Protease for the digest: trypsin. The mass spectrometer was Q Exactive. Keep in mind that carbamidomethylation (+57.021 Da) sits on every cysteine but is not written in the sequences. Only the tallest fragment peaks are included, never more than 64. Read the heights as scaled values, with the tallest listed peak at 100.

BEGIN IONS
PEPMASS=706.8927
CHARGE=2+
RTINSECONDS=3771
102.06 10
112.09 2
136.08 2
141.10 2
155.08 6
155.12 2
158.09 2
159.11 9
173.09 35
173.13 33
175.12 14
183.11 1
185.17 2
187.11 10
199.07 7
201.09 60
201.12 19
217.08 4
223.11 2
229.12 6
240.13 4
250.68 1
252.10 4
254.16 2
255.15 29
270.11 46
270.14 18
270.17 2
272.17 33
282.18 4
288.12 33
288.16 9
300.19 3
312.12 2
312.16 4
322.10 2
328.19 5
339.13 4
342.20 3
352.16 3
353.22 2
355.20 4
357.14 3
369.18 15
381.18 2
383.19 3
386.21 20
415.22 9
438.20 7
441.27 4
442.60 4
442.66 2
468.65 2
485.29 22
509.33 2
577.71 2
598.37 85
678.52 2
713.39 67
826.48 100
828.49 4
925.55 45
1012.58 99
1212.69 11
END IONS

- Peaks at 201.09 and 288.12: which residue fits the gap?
  For a gap of 87.03, the match is serine (S), with residue mass 87.03.

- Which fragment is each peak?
  175.12 is y1, 272.17 is y2, 386.21 is y3, 485.29 is y4, 598.37 is y5, 713.39 is y6, 826.48 is y7, 925.55 is y8, 1012.58 is y9, 1212.69 is y11, 201.09 is b2, 288.12 is b3, 158.09 is y1-NH3, 254.16 is y2-H2O, 255.15 is y2-NH3, 270.11 is b3-H2O, 383.19 is b4-H2O, 173.09 is a2, 159.11 is SV-CO internal, 173.13 is SL-CO internal, 183.11 is SL-H2O internal, 187.11 is SV internal, 199.07 is ES-H2O internal, 201.12 is SL internal, 217.08 is ES internal, 229.12 is LD internal, 270.14 is SLS-H2O internal, 282.18 is LSV-H2O internal, 288.16 is SLS internal, 300.19 is LSV internal, 328.19 is VLD internal, 342.20 is LDI internal, 415.22 is SVLD internal, 441.27 is VLDI internal, 102.06 is E immonium, 112.09 is R-NH3 immonium

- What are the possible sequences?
  AESLSVLDIVNPR, probability 99%

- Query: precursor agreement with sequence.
  Compared with the calculated m/z (706.8908), the error amounts to +2.7 ppm.

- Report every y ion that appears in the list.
  y1, y2, y3, y4, y5, y6, y7, y8, y9 and y11.

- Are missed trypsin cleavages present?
  No site was missed.

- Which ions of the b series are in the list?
  b2 and b3.